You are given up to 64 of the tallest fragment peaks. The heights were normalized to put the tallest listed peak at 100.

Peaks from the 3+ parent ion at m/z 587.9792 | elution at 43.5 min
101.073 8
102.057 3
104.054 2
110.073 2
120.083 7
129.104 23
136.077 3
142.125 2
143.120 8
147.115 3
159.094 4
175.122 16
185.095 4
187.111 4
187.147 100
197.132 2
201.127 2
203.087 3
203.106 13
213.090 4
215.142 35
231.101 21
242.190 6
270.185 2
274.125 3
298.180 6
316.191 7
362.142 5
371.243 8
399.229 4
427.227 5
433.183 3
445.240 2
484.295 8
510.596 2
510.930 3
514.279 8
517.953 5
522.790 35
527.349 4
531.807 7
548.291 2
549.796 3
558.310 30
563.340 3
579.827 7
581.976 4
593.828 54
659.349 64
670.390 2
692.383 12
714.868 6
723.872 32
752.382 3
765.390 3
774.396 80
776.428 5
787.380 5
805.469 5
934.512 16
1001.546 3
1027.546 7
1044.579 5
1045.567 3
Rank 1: TLTEMAAPSGFERPVR
How sure: 99%
Molecular formula: C76H124N22O24S; Monoisotopic mass: 1760.8880 Da; Bonds covered: 9 of 15; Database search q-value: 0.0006; Neutral mass: 1760.916 Da
Ion assignments: 175.122 y1, 371.243 y3, 527.349 y4, 1044.579 y9, 522.790 y9(2+), 558.310 y10(2+), 593.828 y11(2+), 659.349 y12(2+), 723.872 y13(2+), 774.396 y14(2+), 215.142 b2, 316.191 b3, 445.240 b4, 1027.546 y9-17, 514.279 y9-17(2+), 549.796 y10-17(2+), 714.868 y13-18(2+), 765.390 y14-18(2+), 197.132 b2-18, 298.180 b3-18, 427.227 b4-18, 187.147 a2, 581.976 precursor-18(3+), 185.095 int PS, 203.087 int MA, 203.106 int TE-28, 213.090 int TE-18, 231.101 int TE, 274.125 int MAA, 362.142 int TEM, 433.183 int TEMA, 102.057 imm. E, 104.054 imm. M, 120.083 imm. F
Likely interfering peptide: IKELEAFVAR [z=2] - 242.190 b2, 563.340 y5, 692.383 y6, 805.469 y7, 934.512 y8

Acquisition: Sample conditions: material: bacterial cells; medium: meat simulation medium; time: exponential growth phase. Digestion of the proteins employed trypsin. Acquisition details: instrument Q Exactive HF-X, fragmentation HCD.